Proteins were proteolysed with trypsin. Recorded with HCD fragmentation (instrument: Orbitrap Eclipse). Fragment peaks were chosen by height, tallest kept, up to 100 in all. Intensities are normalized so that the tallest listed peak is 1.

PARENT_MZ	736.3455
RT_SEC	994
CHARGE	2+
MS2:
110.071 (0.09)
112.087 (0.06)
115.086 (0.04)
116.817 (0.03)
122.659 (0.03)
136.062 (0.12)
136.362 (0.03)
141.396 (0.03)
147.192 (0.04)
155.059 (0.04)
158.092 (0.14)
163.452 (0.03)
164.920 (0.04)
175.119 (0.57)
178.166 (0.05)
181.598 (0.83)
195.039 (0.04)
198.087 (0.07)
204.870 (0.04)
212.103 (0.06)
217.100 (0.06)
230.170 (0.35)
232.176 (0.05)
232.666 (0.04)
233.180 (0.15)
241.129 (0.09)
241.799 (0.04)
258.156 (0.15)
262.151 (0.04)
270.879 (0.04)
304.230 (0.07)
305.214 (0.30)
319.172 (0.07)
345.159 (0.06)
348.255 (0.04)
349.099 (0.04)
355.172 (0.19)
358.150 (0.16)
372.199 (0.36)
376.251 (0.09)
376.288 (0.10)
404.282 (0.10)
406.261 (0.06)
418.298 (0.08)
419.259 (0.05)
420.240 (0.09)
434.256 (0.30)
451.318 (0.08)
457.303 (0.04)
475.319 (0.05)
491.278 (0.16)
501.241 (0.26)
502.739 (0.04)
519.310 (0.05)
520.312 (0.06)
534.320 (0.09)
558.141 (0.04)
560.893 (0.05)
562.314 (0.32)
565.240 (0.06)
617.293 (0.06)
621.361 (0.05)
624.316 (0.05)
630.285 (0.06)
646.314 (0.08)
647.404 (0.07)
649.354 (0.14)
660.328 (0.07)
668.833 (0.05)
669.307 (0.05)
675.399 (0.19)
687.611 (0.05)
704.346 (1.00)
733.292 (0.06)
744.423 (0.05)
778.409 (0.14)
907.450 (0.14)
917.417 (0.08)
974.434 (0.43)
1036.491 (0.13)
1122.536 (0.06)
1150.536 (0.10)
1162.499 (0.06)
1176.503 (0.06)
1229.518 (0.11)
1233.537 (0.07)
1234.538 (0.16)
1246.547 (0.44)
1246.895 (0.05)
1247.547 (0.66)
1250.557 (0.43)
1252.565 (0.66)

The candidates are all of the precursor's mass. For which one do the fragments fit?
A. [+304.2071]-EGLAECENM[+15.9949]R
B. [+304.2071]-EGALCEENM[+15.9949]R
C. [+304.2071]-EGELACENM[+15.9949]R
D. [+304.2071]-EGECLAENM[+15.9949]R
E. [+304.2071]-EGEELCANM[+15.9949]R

B. b and y ion matches: 8 for A, 10 for B, 7 for C, 7 for D and 5 for E.

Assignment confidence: secure
Peak annotations:
ion	m/z
imm. R-17	112.087
y1-17	158.092
y1	175.119
y2-64	258.156
tag ion	305.214
y3-64	372.199
a1	406.261
b1	434.256
b2	491.278
y4-64	501.241
a3	534.320
b3	562.314
y4	565.240
y5-64	630.285
a4	647.404
b4	675.399
precursor-64(2+)	704.346
y6-64	733.292
b5	778.409
b6	907.450
y8-64	917.417
y9-64	974.434
b7	1036.491
a8	1122.536
b8	1150.536